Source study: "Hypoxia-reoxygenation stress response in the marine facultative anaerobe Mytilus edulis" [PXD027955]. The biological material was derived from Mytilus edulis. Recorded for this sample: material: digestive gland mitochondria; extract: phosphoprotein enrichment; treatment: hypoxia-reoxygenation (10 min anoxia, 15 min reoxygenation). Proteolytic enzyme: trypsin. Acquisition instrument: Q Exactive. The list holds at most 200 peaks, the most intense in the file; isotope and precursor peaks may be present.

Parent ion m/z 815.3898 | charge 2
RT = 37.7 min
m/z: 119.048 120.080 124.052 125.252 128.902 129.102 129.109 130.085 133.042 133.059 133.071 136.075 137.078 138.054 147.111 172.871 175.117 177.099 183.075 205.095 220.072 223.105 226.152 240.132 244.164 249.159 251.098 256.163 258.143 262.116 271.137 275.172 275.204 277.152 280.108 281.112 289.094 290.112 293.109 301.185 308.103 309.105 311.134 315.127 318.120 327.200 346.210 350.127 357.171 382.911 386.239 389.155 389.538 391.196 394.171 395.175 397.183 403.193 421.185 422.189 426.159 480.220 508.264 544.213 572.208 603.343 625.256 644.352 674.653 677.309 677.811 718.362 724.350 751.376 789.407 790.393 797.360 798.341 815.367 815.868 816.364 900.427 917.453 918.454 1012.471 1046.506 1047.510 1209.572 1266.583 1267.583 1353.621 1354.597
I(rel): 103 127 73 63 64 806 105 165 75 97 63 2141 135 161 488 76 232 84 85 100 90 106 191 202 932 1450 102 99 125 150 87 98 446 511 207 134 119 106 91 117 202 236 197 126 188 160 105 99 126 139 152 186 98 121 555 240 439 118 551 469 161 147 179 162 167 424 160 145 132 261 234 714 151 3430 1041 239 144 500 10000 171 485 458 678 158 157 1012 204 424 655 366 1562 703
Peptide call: LYSGYEQADQAEKK [0.99]
Modifications: none; Explained intensity: 38%; Backbone bonds with an ion: 10 of 13; Observed mass: 1628.765 Da
Explained peaks: y1-H2O = 129.102, y1-NH3 = 130.085, imm Y = 136.075, imm Y iso1 = 137.078, y1 = 147.111, int. YS-CO = 223.105, int. EK-H2O = 240.132, a2 = 249.159, int. YS = 251.098, int. EK = 258.143, y2 = 275.204, b2 = 277.152, int. YE = 293.109, int. QAD = 315.127, y3-H2O = 386.239, b4-H2O = 403.193, y5 = 603.343, y12 2+ = 677.309, y12 2+ iso1 = 677.811, y6 = 718.362, y7 = 789.407, y8-NH3 = 900.427, y8 = 917.453, y8 iso1 = 918.454, y9 = 1046.506, y9 iso1 = 1047.510, y10 = 1209.572, y11 = 1266.583, y11 iso1 = 1267.583, y12 = 1353.621